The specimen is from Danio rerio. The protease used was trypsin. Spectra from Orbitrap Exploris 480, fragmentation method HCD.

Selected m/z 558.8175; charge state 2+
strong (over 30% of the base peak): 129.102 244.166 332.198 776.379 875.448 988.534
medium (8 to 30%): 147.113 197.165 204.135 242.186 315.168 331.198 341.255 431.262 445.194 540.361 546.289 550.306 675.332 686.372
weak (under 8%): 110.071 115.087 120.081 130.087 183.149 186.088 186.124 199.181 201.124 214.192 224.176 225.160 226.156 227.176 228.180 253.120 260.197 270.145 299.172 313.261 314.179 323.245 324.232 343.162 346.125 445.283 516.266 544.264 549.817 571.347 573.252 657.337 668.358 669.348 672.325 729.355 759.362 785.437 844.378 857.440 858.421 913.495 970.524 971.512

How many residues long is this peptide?
It has 10 residues.

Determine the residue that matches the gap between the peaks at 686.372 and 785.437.
Here the gap is 99.065, a match for valine (V) with its residue mass of 99.068.

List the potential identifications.
KLVTEDVQGK [0.99]

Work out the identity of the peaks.
y1-H2O = 129.102, y1-NH3 = 130.087, y1 = 147.113, internal QG = 186.088, y2-H2O = 186.124, internal VT = 201.124, y2 = 204.135, a2 = 214.192, b2-H2O = 224.176, b2-NH3 = 225.160, b2 = 242.186, a3 = 313.261, y3-NH3 = 315.168, b3-H2O = 323.245, b3-NH3 = 324.232, b3 = 341.255, internal DVQ = 343.162, internal TED = 346.125, y4 = 431.262, internal VTED = 445.194, y5 = 546.289, precursor-H2O²⁺ = 549.817, precursor-NH3²⁺ = 550.306, b5 = 571.347, b6-H2O = 668.358, b6-NH3 = 669.348, y6 = 675.332, b6 = 686.372, y7 = 776.379, b7 = 785.437, y8-H2O = 857.440, y8-NH3 = 858.421, y8 = 875.448, b8 = 913.495, b9 = 970.524, y9-NH3 = 971.512, y9 = 988.534

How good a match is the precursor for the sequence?
We calculate m/z 558.8166, so the error is +1.6 ppm.

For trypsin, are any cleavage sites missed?
Missed after K1; count 1.

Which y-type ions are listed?
y1, y2, y4, y5, y6, y7, y8 and y9.